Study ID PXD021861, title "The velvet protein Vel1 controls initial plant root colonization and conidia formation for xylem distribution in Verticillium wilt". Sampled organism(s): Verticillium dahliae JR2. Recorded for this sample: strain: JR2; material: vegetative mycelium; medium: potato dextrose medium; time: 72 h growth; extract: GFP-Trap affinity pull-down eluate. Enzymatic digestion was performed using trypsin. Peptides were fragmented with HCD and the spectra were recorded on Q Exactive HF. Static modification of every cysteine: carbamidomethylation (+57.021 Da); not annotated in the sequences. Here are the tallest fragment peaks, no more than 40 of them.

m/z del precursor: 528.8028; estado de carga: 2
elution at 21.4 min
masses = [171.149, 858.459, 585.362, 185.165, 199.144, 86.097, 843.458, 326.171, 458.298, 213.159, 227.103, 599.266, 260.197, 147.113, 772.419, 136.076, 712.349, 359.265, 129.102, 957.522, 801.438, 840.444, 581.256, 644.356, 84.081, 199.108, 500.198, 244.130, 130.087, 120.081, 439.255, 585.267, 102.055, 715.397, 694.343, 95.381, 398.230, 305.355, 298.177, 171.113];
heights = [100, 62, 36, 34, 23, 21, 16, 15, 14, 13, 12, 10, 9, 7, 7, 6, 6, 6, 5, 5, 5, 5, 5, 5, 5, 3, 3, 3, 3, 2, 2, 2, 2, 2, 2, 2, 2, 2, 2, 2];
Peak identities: y1 +K = 147.113, y2 +L = 260.197, y3 +V = 359.265, y5 +PE = 585.362, y7 +SE = 801.438, y8 +G = 858.459, y9 +V = 957.522, b2 +VV = 199.144, y1-H2O = 129.102, y1-NH3 = 130.087, y8-H2O = 840.444, a2 = 171.149, VL-CO internal = 185.165, EP-CO internal = 199.108, VL internal = 213.159, EP internal = 227.103, VGS internal = 244.130, PEV internal = 326.171, PEVL internal = 439.255, immonium K-NH3 = 84.081, immonium L/I = 86.097, immonium E = 102.055
Peptide: VVGSEPEVLK - very strong, 99%
Modifications: none
Monoisotopic mass: 1055.5863 Da
Share of listed intensity explained: 81%
Neutral mass: 1055.591 Da
Order not shown by the fragments: S4-E5, P6-E7